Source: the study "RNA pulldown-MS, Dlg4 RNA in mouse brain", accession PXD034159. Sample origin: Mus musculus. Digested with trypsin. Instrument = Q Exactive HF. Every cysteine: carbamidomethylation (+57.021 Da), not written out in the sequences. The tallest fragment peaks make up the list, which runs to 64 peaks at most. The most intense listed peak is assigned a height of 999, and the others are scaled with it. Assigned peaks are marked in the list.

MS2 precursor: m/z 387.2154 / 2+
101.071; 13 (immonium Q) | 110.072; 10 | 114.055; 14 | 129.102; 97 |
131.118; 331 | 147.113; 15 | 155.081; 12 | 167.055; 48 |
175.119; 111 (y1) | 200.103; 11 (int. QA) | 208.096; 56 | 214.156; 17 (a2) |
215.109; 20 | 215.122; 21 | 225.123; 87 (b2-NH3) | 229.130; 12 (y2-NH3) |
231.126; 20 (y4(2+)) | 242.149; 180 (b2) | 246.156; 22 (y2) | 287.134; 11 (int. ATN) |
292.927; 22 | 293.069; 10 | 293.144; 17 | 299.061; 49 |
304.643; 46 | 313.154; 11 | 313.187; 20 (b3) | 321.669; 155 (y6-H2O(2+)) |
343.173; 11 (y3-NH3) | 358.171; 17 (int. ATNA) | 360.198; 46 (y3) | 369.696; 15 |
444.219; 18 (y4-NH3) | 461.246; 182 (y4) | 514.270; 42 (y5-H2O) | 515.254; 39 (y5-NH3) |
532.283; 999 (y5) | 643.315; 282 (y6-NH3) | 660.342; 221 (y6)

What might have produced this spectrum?
LQATNAR
Probability correct: 99%